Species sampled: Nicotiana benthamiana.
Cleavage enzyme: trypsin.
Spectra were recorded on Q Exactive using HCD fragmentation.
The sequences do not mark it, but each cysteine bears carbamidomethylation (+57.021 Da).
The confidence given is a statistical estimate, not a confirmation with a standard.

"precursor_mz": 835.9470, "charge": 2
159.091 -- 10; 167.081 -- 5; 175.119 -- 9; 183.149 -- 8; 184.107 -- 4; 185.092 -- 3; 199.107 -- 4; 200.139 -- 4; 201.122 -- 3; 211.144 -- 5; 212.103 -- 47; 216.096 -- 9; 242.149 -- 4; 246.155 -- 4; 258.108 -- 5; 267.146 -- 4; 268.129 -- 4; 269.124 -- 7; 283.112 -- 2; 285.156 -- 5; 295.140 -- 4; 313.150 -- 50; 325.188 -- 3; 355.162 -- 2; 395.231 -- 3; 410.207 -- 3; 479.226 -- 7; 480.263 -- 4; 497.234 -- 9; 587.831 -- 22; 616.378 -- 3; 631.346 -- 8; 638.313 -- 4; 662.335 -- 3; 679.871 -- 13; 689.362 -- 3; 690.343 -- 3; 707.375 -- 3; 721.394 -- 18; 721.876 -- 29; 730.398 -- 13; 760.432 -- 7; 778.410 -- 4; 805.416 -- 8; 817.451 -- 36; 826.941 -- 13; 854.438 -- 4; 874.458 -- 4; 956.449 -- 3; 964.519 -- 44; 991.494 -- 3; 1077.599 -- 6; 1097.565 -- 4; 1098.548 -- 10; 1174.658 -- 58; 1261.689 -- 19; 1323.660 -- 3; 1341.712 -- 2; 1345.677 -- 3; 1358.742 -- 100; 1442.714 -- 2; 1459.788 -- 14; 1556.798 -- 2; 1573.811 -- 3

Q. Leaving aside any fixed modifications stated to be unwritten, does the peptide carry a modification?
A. No, none to report.

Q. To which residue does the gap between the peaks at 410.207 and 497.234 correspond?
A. The residue matching the gap of 87.027 is serine (S), residue mass 87.032.

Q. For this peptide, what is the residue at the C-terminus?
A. That is arginine (R).

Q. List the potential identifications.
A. PNTPSPIFGGSTGGLLR 0.99

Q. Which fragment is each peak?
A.
- internal PS-H2O, 167.081
- y1, 175.119
- internal PI-CO, 183.149
- a2, 184.107
- internal PS, 185.092
- internal TP, 199.107
- internal PI, 211.144
- b2, 212.103
- internal NT, 216.096
- a3, 285.156
- b3-H2O, 295.140
- b3, 313.150
- internal PSPI, 395.231
- b4, 410.207
- b5-H2O, 479.226
- b5, 497.234
- y12(2+), 587.831
- y6, 616.378
- y13(2+), 631.346
- y14(2+), 679.871
- b7-H2O, 689.362
- b7-NH3, 690.343
- b7, 707.375
- y15-H2O(2+), 721.394
- y15(2+), 730.398
- y8, 760.432
- y16-H2O(2+), 778.410
- y9, 817.451
- parent-H2O(2+), 826.941
- b8, 854.438
- y10, 964.519
- y11, 1077.599
- y12, 1174.658
- y13, 1261.689
- y14-NH3, 1341.712
- y14, 1358.742
- y15, 1459.788
- y16-NH3, 1556.798

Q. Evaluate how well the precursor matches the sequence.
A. m/z calculated: 835.9467. Resulting error: +0.4 ppm.

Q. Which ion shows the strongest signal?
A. m/z 1358.742 corresponds to y14, i.e. the last 14 residues (PSPIFGGSTGGLLR), charge 1+.

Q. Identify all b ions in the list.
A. b2, b3, b4, b5, b7 and b8.

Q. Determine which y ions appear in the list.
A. y1, y6, y8, y9, y10, y11, y12, y13, y14 and y15.